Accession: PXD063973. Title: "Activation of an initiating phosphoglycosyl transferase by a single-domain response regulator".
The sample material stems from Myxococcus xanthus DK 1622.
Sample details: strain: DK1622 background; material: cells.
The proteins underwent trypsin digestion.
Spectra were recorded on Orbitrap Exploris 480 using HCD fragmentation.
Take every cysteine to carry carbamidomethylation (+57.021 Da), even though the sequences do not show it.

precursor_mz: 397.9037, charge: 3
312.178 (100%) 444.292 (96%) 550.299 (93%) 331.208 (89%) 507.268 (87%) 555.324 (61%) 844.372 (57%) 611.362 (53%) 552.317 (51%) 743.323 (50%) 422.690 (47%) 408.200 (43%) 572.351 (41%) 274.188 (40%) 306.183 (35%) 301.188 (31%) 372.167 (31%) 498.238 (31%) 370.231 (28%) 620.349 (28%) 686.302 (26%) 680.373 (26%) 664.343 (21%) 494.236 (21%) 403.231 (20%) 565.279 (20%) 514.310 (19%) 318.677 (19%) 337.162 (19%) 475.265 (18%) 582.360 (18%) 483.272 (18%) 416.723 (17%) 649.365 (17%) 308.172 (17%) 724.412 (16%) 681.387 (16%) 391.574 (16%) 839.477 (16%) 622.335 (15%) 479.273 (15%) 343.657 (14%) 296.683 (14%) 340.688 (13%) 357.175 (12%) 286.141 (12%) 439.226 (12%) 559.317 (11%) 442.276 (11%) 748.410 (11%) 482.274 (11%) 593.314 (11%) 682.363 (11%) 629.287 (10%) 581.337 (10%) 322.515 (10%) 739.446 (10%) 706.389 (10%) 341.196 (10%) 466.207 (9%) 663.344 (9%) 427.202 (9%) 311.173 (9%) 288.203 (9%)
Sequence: AQHAVIQLGVR
Confidence: 99%
Modified residues: none | Monoisotopic mass: 1190.6884 Da | Error: +0.7 ppm | Share of listed intensity explained: 35% | Bonds covered: 7 of 10 | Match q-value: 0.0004 | From protein: WD domain, G-beta repeat protein (MXAN_4130, Q1D4W8) | Residues: 1228-1238 | Protein's organism: Myxococcus xanthus | Residues the ladder does not order: A1-H3, V10-R11
Annotation:
y_2 274.19
internal-HAV 308.17
y_3 331.21
b_3 337.16
b_4 408.20
y_4 444.29
a_5 479.27
b_5 507.27
y_10-NH3++ 552.32
y_5-NH3 555.32
y_5 572.35
b_6 620.35
b_7 748.41
Further peaks fit a co-eluting peptide: FSITGGMADHR [z=3] - y_2 312.18, y_3 427.20, y_4 498.24, y_6 686.30, y_7 743.32, y_8 844.37